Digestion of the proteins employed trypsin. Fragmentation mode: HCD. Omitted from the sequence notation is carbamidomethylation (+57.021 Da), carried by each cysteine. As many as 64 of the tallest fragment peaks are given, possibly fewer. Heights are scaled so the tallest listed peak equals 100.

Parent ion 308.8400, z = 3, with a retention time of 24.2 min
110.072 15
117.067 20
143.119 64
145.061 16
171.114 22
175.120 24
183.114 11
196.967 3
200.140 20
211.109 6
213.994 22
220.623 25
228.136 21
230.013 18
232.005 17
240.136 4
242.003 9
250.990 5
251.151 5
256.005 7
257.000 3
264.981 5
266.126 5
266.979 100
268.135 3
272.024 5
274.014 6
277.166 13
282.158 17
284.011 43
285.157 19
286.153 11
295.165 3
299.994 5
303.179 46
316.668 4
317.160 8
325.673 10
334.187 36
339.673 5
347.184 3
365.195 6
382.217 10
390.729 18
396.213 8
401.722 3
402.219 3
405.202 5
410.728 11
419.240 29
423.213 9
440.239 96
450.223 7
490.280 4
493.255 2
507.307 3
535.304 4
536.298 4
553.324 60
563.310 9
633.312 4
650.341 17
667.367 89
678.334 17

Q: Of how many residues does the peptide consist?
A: 8 amino acid residues.

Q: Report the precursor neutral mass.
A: The calculation (m/z − 1.00728) × 3 returns 923.498 Da.

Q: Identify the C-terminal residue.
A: R (arginine).

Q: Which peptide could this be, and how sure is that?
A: SGLNLHQR - almost certain

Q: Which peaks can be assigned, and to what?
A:
175.120  y1
303.179  y2
440.239  y3
220.623  y3++
553.324  y4
277.166  y4++
667.367  y5
334.187  y5++
390.729  y6++
419.240  y7++
145.061  b2
286.153  y2-NH3
423.213  y3-NH3
536.298  y4-NH3
650.341  y5-NH3
325.673  y5-NH3++
382.217  y6-NH3++
410.728  y7-NH3++
240.136  b3-H2O
117.067  a2
143.119  internal GL-CO
171.114  internal GL
200.140  internal LN-CO
228.136  internal LN
251.151  internal LH
266.126  internal HQ
285.157  internal GLN
365.195  internal NLH
493.255  internal NLHQ
110.072  imm(H)

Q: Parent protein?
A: Zinc finger protein 230 (ZNF230, Q9UIE0), residues 377 to 384.

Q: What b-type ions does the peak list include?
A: b2.

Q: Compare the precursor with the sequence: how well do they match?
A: theoretical_mz=308.8385; error=+4.8 ppm.